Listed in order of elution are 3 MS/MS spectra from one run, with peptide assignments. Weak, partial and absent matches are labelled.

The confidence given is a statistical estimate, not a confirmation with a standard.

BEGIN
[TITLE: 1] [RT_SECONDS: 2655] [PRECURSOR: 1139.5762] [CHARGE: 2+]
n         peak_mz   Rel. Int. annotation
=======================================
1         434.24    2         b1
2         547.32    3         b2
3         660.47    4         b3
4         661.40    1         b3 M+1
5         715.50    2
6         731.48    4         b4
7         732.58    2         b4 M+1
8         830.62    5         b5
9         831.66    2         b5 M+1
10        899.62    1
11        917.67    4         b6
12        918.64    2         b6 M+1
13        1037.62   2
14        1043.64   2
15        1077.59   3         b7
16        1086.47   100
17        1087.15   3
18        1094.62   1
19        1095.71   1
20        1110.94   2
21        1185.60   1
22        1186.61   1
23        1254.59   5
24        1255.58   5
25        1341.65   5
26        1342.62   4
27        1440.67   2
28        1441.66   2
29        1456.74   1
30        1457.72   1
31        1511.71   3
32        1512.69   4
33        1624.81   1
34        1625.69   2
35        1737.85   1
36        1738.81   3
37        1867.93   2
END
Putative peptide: (itraq8)-EIIAVSC(cam)GPP(ox)QC(cam)QETIR
Reliability: 0.15
Other possibilities: (itraq8)-EIIAVSC(cam)GP(ox)PQC(cam)QETIR 0.15

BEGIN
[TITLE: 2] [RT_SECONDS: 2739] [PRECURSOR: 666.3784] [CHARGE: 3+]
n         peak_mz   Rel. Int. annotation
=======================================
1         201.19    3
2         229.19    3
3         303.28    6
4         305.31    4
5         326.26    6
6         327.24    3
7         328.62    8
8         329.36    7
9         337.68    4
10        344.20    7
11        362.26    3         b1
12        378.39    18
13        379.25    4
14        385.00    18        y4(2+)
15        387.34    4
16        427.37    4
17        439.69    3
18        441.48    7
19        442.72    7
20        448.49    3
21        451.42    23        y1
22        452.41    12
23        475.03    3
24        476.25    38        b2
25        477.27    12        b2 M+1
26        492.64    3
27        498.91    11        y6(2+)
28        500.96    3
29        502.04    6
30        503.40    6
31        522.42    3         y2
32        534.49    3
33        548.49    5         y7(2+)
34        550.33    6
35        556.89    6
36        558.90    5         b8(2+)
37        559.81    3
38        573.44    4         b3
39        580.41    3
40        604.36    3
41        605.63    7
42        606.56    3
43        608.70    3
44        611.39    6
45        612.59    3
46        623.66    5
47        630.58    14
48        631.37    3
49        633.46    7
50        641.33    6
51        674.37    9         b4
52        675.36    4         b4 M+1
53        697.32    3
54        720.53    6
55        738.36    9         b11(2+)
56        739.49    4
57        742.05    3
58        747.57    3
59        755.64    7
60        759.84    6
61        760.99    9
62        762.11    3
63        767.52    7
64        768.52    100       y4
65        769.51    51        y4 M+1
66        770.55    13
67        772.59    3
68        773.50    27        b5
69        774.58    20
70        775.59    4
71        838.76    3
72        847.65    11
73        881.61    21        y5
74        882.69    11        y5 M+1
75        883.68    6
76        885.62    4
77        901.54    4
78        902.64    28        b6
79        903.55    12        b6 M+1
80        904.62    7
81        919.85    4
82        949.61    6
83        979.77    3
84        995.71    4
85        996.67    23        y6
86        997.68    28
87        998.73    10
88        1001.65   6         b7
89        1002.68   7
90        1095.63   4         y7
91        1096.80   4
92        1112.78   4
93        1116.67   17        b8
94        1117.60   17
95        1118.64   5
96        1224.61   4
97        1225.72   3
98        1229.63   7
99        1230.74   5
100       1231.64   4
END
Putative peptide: (itraq8)-GNPTVEVDLYT(-h2o)AK(itraq8)
Reliability: 0.90
Other possibilities: none
PTMs: an iTRAQ 8-plex tag on the N-terminus, dehydration on T11 and an iTRAQ 8-plex tag on K13
Elemental formula: C76[13C]14H145N21[15N]2O27
Theoretical neutral mass: 1996.1091 Da
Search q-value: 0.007

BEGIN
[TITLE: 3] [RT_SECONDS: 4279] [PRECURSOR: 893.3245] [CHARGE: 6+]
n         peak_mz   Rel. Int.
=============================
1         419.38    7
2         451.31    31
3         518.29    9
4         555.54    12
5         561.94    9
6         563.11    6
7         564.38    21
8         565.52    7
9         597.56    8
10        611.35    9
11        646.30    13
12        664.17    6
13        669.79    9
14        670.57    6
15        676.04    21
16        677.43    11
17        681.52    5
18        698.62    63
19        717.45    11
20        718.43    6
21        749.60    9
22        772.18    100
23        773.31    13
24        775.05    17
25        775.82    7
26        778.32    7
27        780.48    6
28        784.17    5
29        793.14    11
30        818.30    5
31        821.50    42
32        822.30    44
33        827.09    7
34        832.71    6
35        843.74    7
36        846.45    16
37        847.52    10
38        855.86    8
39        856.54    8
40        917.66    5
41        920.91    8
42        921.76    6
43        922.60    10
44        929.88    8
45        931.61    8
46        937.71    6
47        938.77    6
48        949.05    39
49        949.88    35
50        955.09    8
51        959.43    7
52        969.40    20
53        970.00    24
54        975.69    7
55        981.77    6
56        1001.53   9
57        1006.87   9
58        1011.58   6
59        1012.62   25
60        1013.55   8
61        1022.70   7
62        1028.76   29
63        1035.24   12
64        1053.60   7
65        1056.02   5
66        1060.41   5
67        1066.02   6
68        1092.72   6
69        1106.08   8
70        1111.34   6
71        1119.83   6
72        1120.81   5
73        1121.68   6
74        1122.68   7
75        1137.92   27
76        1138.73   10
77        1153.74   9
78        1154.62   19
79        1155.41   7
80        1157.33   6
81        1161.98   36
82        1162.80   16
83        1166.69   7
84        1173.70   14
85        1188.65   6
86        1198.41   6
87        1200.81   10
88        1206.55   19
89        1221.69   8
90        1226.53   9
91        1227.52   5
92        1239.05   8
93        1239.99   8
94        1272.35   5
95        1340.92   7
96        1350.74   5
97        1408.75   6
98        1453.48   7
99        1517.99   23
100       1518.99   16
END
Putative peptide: unknown

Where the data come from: Source species: Rattus rattus. Recorded for this sample: material: INS-1E insulinoma cells; strain: INS-1E. Digestion enzyme: trypsin. The fragmentation method was CID, and the measurements were made on LTQ Orbitrap Velos. Expect fragment mass errors of up to 0.5 m/z.